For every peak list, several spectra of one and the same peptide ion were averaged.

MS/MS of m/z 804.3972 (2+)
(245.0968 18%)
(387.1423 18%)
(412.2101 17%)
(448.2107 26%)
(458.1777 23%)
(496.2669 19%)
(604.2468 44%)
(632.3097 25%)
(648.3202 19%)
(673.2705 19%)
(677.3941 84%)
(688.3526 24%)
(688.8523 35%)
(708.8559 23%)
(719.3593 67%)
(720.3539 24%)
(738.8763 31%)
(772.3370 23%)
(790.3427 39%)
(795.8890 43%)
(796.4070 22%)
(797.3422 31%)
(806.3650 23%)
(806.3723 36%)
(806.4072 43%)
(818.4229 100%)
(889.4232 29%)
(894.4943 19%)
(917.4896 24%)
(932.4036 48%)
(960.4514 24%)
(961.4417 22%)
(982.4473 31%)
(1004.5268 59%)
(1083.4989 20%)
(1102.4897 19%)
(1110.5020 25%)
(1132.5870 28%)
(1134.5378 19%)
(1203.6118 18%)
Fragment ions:
448.21 y4
648.32 y6 +SL
719.36 y7 +A
818.42 y8 +V
917.49 y9 +V
1004.53 y10 +S
1132.59 y11 +Q
1203.61 y12 +A
604.25 b6
790.34 b8 +SV
889.42 b9 +V
960.45 b10 +A
387.14 b4-H2O
458.18 b5-H2O
673.27 b7-H2O
772.34 b8-H2O
720.35 y7 iso1
961.44 b10 iso1
Assignment: SSTEAQSVVASLASDR 0.99
Molecular formula: C64H110N20O28; Calculated mass: 1606.7798 Da; Matched intensity: 48%; Bond coverage: 8 of 15

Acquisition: Biological source: Zea mays. Spectra were acquired by CID fragmentation.